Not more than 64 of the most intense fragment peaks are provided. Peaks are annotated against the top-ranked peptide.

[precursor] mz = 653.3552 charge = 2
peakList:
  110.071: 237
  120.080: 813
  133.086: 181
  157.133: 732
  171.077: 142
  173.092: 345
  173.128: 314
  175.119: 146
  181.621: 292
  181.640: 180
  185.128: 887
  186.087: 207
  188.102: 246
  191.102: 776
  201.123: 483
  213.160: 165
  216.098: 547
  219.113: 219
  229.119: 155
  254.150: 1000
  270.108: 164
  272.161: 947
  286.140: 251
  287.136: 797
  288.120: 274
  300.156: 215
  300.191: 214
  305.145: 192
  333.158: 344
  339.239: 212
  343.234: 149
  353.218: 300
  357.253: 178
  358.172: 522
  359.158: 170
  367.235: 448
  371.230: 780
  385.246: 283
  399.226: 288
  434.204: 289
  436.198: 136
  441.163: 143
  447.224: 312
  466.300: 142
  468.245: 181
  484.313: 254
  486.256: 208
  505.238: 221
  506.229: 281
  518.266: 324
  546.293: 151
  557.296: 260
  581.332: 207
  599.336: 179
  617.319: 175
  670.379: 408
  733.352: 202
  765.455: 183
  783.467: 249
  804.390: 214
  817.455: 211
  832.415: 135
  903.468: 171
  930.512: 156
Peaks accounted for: 120.080 [imm F] | 157.133 [a(2)] | 173.092 [y(2)-H2O] | 173.128 [SL-CO internal] | 185.128 [b(2)] | 186.087 [AN internal] | 188.102 [NT-CO internal] | 191.102 [y(2)] | 201.123 [SL internal] | 213.160 [LV internal] | 216.098 [NT internal] | 219.113 [FA internal] | 229.119 [DI internal] | 254.150 [b(3)-H2O] | 272.161 [b(3)] | 286.140 [VAD internal] | 287.136 [y(3)-H2O] | 288.120 [y(3)-NH3] | 300.156 [ADI internal] | 300.191 [SLV internal] | 305.145 [y(3)] | 333.158 [FAN internal] | 357.253 [a(4)] | 358.172 [y(4)-H2O] | 359.158 [y(4)-NH3] | 367.235 [b(4)-H2O] | 371.230 [ASLV internal] | 385.246 [b(4)] | 399.226 [LVAD internal] | 434.204 [FANT internal] | 447.224 [ADIF internal] | 466.300 [b(5)-H2O] | 484.313 [b(5)] | 505.238 [y(5)-H2O] | 506.229 [y(5)-NH3] | 670.379 [b(7)] | 733.352 [y(7)-H2O] | 765.455 [b(8)-H2O] | 783.467 [b(8)] | 804.390 [y(8)-H2O]
Ranked matches:
#1 IASLVADIFANTA | near certain
Modifications: none
Calculated monoisotopic mass: 1304.6976 Da
Matched intensity: 77%
Cleavages seen: 8 of 12
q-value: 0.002

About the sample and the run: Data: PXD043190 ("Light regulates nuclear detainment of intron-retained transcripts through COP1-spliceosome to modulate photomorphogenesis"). The sample is from Arabidopsis thaliana. The proteins had been digested by trypsin. Acquired on Orbitrap Fusion with HCD.